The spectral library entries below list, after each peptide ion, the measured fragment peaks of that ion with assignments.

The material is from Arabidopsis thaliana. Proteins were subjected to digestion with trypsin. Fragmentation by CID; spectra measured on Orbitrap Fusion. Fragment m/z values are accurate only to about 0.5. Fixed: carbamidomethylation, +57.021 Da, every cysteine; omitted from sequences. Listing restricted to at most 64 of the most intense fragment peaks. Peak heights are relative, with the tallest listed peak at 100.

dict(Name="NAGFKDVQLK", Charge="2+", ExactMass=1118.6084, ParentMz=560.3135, data={242.15: (6, "y2-H2O"), 243.18: 7, 260.27: (13, "y2"), 333.12: 6, 370.44: 6, 416.80: 7, 429.99: 12, 439.24: (9, "y7^2"), 445.94: 32, 447.01: 18, 447.39: 8, 458.06: 6, 467.74: (22, "y8^2"), 468.26: 25, 487.48: (33, "y4"), 494.65: 6, 498.95: 7, 502.85: 6, 503.31: (24, "y9^2"), 503.69: 7, 506.56: 18, 506.96: 9, 507.91: 6, 508.33: 15, 511.69: 11, 518.21: (8, "b5"), 520.02: 9, 523.93: 7, 534.18: 7, 537.93: 7, 538.89: 7, 541.38: 7, 541.86: 29, 542.33: 37, 542.88: 52, 543.47: 9, 543.94: 30, 545.13: 7, 545.78: 8, 548.38: 8, 549.03: 10, 550.82: 10, 551.17: (28, "precursor-H2O^2"), 551.55: 28, 551.91: 100, 552.35: 26, 552.70: 6, 554.27: 19, 602.45: (11, "y5"), 633.27: (14, "b6"), 684.06: 6, 730.51: (29, "y6"), 731.49: (6, "y6 iso1"), 732.53: (7, "b7"), 739.69: 8, 740.26: 7, 746.52: 6, 842.38: (7, "b8-H2O"), 860.49: (14, "b8"), 877.57: (6, "y7"), 905.30: 6, 934.56: (15, "y8"), 935.79: 8, 973.40: 9})
Confidence in the match: almost certain

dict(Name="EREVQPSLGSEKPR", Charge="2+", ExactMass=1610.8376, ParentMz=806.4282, data={290.47: 20, 406.17: 11, 415.07: (18, "b3"), 477.22: 15, 482.28: 9, 492.22: 15, 501.84: 8, 526.46: 12, 545.28: 15, 577.78: 17, 578.77: 32, 615.35: 17, 616.41: 14, 618.47: 15, 631.17: 10, 633.34: 10, 636.49: 19, 642.40: (25, "b5"), 650.52: 12, 653.77: 17, 661.53: 12, 673.81: 20, 674.34: 13, 674.95: 12, 675.47: 13, 675.78: 12, 677.66: 10, 680.69: 14, 683.44: 18, 690.40: 15, 692.25: 53, 692.68: 13, 719.30: 13, 741.89: (30, "y13^2"), 742.74: 23, 744.78: 19, 749.23: 31, 753.79: 17, 767.61: 13, 769.06: 54, 771.27: 9, 773.88: 12, 778.76: 15, 783.02: 11, 784.02: 15, 787.68: 38, 788.25: 37, 788.67: 15, 788.99: 44, 789.70: 21, 792.20: 12, 793.71: 13, 797.08: 31, 797.48: (98, "precursor-H2O^2"), 798.03: 100, 856.60: (9, "y8-NH3"), 873.80: (9, "y8"), 886.72: 15, 970.67: (24, "y9"), 997.72: 17, 1008.81: 9, 1342.15: 11, 1369.58: 11, 1559.63: 9})
Confidence in the match: highly likely